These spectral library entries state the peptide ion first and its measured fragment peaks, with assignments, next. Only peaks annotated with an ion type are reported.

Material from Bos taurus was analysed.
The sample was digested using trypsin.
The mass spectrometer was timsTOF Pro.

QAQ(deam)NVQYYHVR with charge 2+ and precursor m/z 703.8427
peak 695.334 100 = prec-NH3 2+, peak 694.838 55 = prec-H2O 2+, peak 865.435 13 = y6, peak 574.308 11 = y4, peak 737.376 9 = y5, peak 604.293 9 = y9 2+
peak 525.232 8 = b5-NH3, peak 411.250 7 = y3, peak 542.257 5 = b5, peak 639.805 5 = y10 2+, peak 1078.531 3 = y8, peak 670.304 3 = b6
peak 426.163 3 = b4-NH3, peak 274.186 3 = y2, peak 595.781 2 = y9-NH3 2+, peak 315.129 2 = internal-AQ(deam)N, peak 443.185 2 = b4, peak 329.151 2 = b3
peak 257.163 2 = y2-NH3, peak 540.277 1 = y8 2+ isotope, peak 539.774 1 = y8 2+
Reliability: very strong, 99%

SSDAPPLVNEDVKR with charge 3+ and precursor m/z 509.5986
peak 583.829 100 = y10 2+, peak 535.305 14 = y9 2+, peak 859.464 9 = y7, peak 290.101 7 = b3, peak 760.393 6 = y6, peak 619.346 6 = y11 2+
peak 676.866 5 = y12 2+, peak 272.088 5 = b3-H2O, peak 574.828 4 = y10-H2O 2+, peak 1069.599 3 = y9, peak 503.923 3 = prec-NH3 3+, peak 486.774 3 = y8 2+
peak 430.235 2 = y7 2+, peak 575.321 2 = y10-NH3 2+, peak 402.290 2 = y3, peak 308.194 2 = internal-PPL
Reliability: very strong, 99%